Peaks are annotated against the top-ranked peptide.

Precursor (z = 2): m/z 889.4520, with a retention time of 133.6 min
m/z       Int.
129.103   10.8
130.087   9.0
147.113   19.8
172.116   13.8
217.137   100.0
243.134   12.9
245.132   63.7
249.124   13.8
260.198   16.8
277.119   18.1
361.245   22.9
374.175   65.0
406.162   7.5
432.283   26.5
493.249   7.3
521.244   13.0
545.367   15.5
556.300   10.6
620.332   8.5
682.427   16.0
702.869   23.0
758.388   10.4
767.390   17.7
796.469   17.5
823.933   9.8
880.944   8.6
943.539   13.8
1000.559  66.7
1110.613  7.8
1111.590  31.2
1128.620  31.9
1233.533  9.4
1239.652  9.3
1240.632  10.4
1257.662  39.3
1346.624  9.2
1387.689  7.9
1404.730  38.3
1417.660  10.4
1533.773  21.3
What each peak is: 129.103 (y(1)-H2O), 130.087 (y(1)-NH3), 147.113 (y(1)), 217.137 (a(2)), 243.134 (internal LE), 245.132 (b(2)), 249.124 (internal EF-CO), 260.198 (y(2)), 277.119 (internal EF), 361.245 (y(3)), 374.175 (b(3)), 406.162 (internal EFE), 432.283 (y(4)), 493.249 (a(4)), 521.244 (b(4)), 545.367 (y(5)), 556.300 (y(10)-NH3++), 620.332 (y(11)-H2O++), 682.427 (y(6)), 702.869 (y(12)++), 758.388 (y(13)-H2O++), 767.390 (y(13)++), 796.469 (y(7)), 823.933 (y(14)++), 880.944 (parent-NH3++), 943.539 (y(8)), 1000.559 (y(9)), 1110.613 (y(10)-H2O), 1111.590 (y(10)-NH3), 1128.620 (y(10)), 1233.533 (b(10)), 1239.652 (y(11)-H2O), 1240.632 (y(11)-NH3), 1257.662 (y(11)), 1346.624 (b(11)), 1404.730 (y(12)), 1417.660 (b(12)), 1533.773 (y(13))
ID: MLEFEQGFNHLATLK, probability 0.99
Modified residues: none
Theoretical neutral mass: 1776.8869 Da
Precursor neutral mass: 1776.889 Da

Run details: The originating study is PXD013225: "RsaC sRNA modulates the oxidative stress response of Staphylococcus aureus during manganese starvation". The sample originates from Staphylococcus aureus. Sample conditions: material: cytoplasmic proteins; method: label-free nanoLC-MS/MS. Enzyme: trypsin.